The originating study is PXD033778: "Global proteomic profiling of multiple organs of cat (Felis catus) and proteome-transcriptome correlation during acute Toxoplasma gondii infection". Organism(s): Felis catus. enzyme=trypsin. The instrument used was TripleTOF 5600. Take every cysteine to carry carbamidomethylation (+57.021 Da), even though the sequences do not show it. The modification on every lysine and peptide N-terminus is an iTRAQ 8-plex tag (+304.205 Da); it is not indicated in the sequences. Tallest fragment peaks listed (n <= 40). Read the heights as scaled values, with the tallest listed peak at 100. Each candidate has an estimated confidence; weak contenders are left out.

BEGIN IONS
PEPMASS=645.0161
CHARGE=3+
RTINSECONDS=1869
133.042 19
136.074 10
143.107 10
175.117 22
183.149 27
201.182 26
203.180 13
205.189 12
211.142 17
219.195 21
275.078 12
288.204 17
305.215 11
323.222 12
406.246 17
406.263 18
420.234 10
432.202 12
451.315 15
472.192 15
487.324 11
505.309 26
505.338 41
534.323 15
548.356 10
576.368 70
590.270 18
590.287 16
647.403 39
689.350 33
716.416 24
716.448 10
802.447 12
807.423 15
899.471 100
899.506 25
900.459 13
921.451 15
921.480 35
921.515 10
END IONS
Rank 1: TVAACNLPIVTGPCR 99%
PTMs: only the fixed ones
Calculated monoisotopic mass: 1932.0228 Da
Intensity explained: 60%
Bond coverage: 11 of 14
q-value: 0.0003
Source protein: Protein AMBP (AMBP, E1CJT2)
Protein's organism: Felis catus
Observed mass: 1932.026 Da
Labelled peaks: 133.042 imm. C(cam), 175.117 y1, 183.149 internal LP-CO, 211.142 internal LP, 275.078 internal CN, 305.215 whole tag, 406.263 b1, 432.202 y3, 472.192 y4-NH3, 487.324 b2-H2O, 505.338 b2, 576.368 b3, 590.270 y5, 647.403 b4, 689.350 y6, 807.423 b5, 899.471 y8, 921.480 b6